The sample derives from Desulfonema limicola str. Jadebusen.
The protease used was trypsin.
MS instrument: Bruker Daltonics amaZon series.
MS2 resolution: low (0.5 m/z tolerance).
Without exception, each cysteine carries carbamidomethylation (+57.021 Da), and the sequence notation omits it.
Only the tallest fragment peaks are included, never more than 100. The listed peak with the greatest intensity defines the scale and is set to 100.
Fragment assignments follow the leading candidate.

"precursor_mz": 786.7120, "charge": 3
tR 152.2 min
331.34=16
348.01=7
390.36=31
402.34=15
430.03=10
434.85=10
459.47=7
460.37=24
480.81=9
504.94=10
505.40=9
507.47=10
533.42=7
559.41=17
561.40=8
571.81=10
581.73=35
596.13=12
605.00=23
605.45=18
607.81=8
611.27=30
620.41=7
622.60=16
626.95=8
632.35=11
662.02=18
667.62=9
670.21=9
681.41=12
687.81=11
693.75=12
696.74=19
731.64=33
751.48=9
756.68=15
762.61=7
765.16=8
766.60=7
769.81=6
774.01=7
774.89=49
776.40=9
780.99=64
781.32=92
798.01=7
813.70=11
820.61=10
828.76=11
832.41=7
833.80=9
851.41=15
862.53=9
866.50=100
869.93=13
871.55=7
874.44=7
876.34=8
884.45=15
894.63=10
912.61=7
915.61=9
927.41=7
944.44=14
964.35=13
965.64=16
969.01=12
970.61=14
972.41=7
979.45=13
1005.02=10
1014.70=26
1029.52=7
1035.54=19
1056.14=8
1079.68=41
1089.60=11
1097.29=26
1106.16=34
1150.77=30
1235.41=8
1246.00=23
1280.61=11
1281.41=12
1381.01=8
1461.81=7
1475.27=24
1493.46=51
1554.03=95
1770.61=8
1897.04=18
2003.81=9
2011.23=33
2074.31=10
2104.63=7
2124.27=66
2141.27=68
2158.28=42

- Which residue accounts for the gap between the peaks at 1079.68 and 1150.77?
  The residue mass of alanine (A) is 71.04, which matches the gap of 71.09.

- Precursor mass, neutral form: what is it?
  First m/z − 1.00728, then × 3: 2357.114 Da.

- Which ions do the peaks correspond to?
  y3 at 331.34, y4 at 402.34, y5 at 459.47, y6 at 622.60, y7 at 751.48, y8 at 866.50, y10 at 1079.68, y11 at 1150.77, y12^2 at 611.27, y13^2 at 662.02, y21^2 at 1106.16, b3 at 390.36, b6 at 731.64, b7 at 894.63, b11^2 at 605.00, b18^2 at 979.45, b19^2 at 1014.70, b20 at 2141.27, b11-H2O^2 at 596.13, y9 or b8 at 965.64, parent-H2O^3 at 780.99

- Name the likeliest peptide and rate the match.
  FKNPLMYAATAANVDEYGAIAK, probability 99%